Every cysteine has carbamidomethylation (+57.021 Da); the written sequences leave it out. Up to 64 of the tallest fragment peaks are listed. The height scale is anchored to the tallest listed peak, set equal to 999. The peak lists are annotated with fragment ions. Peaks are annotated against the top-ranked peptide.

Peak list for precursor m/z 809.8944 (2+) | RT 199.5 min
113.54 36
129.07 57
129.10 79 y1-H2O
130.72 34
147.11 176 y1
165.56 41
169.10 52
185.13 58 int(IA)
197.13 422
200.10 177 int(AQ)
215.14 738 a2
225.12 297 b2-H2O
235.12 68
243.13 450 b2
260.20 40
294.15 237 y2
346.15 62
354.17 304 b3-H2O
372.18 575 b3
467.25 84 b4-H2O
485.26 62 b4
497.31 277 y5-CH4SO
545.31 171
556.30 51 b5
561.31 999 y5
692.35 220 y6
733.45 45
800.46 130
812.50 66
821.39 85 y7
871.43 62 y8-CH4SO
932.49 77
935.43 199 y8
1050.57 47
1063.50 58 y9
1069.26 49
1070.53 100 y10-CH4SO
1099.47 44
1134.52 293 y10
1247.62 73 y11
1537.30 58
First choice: EIEIAQNEMPGLM(+15.99)K
ID confidence: 98%
Other possibilities: none close
Theoretical neutral mass: 1617.7742 Da
Matched intensity: 79%
Bond coverage: 10 of 13
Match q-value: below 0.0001
Protein: Adenosylhomocysteinase (TRIADDRAFT_63278, B3RVD8)
Position in protein: 21-34
Neutral mass: 1617.774 Da
Order not shown by the fragments: E1-I2, P10-L12

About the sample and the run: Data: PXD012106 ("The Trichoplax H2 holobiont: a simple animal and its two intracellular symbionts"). Organism: Trichoplax sp. H2. The sample: material: whole animals. Digestion protease: trypsin. The instrument in this experiment was Q Exactive; ions were fragmented by HCD.